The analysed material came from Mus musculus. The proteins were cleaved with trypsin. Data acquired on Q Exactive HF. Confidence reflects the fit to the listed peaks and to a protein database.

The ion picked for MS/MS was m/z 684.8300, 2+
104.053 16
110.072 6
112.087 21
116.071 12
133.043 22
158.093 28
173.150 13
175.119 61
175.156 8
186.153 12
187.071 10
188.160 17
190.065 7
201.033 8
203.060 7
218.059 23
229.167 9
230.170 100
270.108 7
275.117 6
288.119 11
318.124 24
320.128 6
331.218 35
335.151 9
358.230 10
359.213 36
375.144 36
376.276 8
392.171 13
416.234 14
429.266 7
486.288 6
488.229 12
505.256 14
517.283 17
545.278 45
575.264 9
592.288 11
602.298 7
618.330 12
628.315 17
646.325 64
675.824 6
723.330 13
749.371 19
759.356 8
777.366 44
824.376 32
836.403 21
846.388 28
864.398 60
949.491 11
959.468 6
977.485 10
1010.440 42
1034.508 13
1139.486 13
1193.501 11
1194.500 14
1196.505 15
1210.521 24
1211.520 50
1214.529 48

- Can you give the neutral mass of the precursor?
  In daltons, 1367.645, from (m/z − 1.00728) × 2.

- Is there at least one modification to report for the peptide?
  Yes. Modification(s): a TMT 6/10/11-plex tag on the N-terminus and carbamidomethylation on C9.

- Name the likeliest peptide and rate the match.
  [TMT6plex]-EGETMSLGC[Carbamidomethyl]R (prob. 0.99)

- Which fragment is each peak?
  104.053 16 immonium M
110.072 6 ?
112.087 21 immonium R-NH3
116.071 12 ?
133.043 22 immonium C(cam)
158.093 28 y(1)-NH3
173.150 13 ?
175.119 61 y(1)
175.156 8 ?
186.153 12 ?
187.071 10 internal GE
188.160 17 ?
190.065 7 internal GC[Carbamidomethyl]-CO
201.033 8 ?
203.060 7 ?
218.059 23 internal GC[Carbamidomethyl]
229.167 9 ?
230.170 100 whole tag
270.108 7 internal GET-H2O
275.117 6 ?
288.119 11 internal GET
318.124 24 y(2)-NH3
320.128 6 internal TMS
331.218 35 a(1)
335.151 9 y(2)
358.230 10 ?
359.213 36 b(1)
375.144 36 y(3)-NH3
376.276 8 ?
392.171 13 y(3)
416.234 14 b(2)
429.266 7 ?
486.288 6 ?
488.229 12 y(4)-NH3
505.256 14 y(4)
517.283 17 a(3)
545.278 45 b(3)
575.264 9 y(5)-NH3
592.288 11 y(5)
602.298 7 ?
618.330 12 a(4)
628.315 17 b(4)-H2O
646.325 64 b(4)
675.824 6 parent-H2O²⁺
723.330 13 y(6)
749.371 19 a(5)
759.356 8 b(5)-H2O
777.366 44 b(5)
824.376 32 y(7)
836.403 21 a(6)
846.388 28 b(6)-H2O
864.398 60 b(6)
949.491 11 a(7)
959.468 6 b(7)-H2O
977.485 10 b(7)
1010.440 42 y(9)
1034.508 13 b(8)
1139.486 13 ?
1193.501 11 ?
1194.500 14 ?
1196.505 15 ?
1210.521 24 ?
1211.520 50 ?
1214.529 48 ?

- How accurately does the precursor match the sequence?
  The m/z calculates to 684.8261, so the error is +5.7 ppm.

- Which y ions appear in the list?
  y1, y2, y3, y4, y5, y6, y7 and y9.

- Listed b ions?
  b1, b2, b3, b4, b5, b6, b7 and b8.

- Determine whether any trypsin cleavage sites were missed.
  No, none.